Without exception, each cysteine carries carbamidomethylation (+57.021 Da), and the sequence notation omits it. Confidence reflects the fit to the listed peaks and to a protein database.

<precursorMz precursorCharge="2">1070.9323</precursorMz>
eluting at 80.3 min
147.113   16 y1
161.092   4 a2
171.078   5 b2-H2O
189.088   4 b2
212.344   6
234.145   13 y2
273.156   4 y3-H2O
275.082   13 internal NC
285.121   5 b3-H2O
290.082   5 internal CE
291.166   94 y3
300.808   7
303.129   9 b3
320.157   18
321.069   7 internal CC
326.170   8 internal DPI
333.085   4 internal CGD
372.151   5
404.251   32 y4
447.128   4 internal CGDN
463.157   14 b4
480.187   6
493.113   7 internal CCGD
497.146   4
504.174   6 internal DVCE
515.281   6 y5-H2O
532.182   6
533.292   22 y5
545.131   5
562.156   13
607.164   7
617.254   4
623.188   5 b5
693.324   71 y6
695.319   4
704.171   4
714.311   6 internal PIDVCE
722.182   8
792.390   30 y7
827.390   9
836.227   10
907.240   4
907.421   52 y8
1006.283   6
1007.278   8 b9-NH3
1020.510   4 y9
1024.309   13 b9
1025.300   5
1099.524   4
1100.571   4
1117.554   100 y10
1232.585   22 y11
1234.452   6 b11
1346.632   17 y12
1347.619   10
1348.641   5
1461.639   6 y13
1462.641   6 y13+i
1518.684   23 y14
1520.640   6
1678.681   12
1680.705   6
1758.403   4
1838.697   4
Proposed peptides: {"STNCCGDNDPIDVCEIGSK": "secure"}
PTMs: only the fixed ones
Matched intensity: 78%
Bonds covered: 17 of 18
Protein match: inorganic diphosphatase (Ppa2, D4A830)
Order not shown by the fragments: S1-T2

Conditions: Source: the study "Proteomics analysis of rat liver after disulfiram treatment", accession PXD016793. Source species: Rattus norvegicus. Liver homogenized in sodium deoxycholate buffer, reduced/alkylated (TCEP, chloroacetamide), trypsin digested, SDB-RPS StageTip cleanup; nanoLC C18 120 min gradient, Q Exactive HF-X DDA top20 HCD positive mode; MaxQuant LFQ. The sample: strain: Sprague-Dawley; material: liver; treatment: disulfiram; dose: 100 mg/kg body weight; medium: standard diet; time: 12 weeks. Proteins were subjected to digestion with trypsin. Fragmentation | HCD.